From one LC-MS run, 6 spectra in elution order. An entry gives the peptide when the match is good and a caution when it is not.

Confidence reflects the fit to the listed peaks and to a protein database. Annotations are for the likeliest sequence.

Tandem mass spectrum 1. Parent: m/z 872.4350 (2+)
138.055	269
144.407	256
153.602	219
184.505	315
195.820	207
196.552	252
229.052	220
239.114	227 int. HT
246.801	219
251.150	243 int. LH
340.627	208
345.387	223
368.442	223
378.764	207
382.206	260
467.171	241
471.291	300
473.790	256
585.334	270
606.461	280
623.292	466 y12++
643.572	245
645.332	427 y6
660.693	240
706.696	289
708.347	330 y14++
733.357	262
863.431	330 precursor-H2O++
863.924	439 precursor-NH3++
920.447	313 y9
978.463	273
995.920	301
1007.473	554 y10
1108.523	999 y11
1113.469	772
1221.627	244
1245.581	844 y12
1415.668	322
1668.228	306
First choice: SVAAGLHTSSTSPTGQSR, 0.90

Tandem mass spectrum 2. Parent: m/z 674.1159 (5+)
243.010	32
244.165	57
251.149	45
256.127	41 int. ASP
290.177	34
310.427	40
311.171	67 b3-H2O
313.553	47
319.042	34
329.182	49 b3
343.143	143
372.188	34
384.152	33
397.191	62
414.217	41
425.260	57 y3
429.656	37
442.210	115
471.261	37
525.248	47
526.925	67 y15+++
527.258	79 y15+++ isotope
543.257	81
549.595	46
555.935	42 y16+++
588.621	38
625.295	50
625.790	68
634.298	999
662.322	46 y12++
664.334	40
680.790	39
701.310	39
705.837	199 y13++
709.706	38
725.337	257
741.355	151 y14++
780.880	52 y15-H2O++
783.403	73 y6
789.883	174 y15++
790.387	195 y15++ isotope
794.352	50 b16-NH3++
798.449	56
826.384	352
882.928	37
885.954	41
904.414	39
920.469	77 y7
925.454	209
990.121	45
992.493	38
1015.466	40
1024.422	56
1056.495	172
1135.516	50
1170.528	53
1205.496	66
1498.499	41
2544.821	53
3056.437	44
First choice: LNTAGAESTSDRQDASPSPASSSSAAHQTEHLR, 0.90

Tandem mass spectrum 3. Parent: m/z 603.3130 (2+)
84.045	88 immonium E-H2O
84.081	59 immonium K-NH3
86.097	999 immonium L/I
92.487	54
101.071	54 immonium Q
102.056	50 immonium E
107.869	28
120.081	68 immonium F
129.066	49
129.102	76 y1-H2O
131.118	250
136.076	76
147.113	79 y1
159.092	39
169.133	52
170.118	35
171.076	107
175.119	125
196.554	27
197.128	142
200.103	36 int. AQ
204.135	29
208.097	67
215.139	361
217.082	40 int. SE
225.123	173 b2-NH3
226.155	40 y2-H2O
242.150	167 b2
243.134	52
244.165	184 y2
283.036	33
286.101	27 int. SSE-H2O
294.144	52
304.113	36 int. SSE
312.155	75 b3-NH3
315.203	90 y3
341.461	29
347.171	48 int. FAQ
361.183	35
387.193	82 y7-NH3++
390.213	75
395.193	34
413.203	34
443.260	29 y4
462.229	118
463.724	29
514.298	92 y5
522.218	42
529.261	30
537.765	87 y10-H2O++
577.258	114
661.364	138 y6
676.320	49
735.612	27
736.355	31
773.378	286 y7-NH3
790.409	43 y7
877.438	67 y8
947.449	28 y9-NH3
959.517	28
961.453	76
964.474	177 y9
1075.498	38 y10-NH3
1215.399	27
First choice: IQSSEFAQAPK, 0.99
Likely co-fragmented peptide: EISTPVDTADR/2 at m/z 602.30, with 175.119 [y1], 243.134 [b2], 361.183 [y3], 462.229 [y4], 577.258 [y5], 961.453 [y9]

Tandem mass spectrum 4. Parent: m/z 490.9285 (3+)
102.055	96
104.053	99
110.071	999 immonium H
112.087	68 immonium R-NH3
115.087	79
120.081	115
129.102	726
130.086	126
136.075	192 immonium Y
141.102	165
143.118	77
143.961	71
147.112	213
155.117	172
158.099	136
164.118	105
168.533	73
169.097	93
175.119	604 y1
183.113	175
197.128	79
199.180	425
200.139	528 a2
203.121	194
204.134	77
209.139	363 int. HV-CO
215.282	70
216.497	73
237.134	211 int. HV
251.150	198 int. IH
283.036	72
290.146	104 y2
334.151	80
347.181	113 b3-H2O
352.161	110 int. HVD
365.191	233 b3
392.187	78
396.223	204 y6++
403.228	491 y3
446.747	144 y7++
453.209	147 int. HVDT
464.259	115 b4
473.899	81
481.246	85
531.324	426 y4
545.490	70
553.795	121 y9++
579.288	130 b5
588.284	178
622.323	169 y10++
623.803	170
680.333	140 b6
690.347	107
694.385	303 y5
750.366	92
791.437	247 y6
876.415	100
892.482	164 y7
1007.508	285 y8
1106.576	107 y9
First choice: NIHVDTPYKIDR, 0.99

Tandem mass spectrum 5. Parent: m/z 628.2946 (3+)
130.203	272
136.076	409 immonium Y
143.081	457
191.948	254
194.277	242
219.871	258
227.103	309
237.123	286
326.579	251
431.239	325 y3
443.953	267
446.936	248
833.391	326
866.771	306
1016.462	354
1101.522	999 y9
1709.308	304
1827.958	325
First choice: STTYDITPEETVDHFK, 0.60

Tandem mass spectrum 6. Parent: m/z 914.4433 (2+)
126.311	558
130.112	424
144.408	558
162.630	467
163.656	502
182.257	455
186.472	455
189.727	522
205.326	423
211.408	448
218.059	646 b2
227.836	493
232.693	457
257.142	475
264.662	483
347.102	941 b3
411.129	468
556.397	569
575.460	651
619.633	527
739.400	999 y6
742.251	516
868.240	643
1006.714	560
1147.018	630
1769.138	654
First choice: C(cam)GEASDSALVVTYSQLK, 0.60

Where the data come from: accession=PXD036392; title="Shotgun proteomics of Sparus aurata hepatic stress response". The sample analysed here came from Sparus aurata. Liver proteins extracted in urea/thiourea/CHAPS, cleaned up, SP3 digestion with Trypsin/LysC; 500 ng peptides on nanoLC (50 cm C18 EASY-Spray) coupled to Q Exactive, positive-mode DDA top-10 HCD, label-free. Experimental condition: material: liver; trial: overcrowding; time: 54 days. The peptides come from proteins digested with trypsin. Instrument | Q Exactive.